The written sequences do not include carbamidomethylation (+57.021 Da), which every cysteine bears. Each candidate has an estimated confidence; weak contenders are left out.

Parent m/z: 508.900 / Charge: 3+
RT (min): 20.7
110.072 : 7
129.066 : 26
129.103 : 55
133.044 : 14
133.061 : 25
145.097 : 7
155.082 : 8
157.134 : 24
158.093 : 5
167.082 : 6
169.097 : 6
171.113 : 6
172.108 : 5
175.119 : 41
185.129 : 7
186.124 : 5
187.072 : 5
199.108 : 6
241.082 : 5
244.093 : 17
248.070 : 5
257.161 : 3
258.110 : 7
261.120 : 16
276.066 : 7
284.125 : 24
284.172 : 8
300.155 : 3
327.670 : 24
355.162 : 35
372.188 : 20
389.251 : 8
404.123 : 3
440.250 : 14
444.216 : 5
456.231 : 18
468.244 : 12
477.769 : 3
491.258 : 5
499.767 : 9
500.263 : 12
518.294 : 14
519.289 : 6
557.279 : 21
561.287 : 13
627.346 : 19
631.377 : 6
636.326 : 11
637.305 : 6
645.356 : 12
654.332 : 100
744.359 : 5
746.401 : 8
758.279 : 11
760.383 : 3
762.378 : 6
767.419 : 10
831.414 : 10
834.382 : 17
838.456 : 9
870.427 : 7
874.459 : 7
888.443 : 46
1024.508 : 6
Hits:
1) GADCPGEALPTGSHR, probability 0.99
Modified residues: only the fixed ones; Calculated mass: 1523.6787 Da; Intensity explained: 48%; Bond coverage: 10 of 14; From protein: Fmu (Sun) domain protein (Pden_2720, A1B5L0); Order taken from the database: G1-A2, G6-E7, G12-H14
Explained peaks: 654.33 [y6], 175.12 [y1], 355.16 [int. PGEA], 129.07 [b2], 327.67 [y6^2], 284.13 [int. PGE], 557.28 [y5], 456.23 [y4], 244.09 [b3], 133.04 [immonium C(cam)], 561.29 [y11^2], 468.24 [int. PGEAL], 758.28 [b8], 636.33 [y6-18], 767.42 [y7], 838.46 [y8], 258.11 [int. GEA], 110.07 [immonium H], 637.31 [y6-17], 1024.51 [y10], 158.09 [y1-17], 404.12 [b4]

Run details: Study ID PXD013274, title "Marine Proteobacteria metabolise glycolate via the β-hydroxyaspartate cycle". Sample origin: Paracoccus denitrificans PD1222. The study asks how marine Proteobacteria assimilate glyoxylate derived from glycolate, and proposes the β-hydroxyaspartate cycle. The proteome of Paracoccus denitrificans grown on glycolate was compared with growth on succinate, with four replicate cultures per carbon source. The digesting enzyme was trypsin. Source instrument: Q Exactive.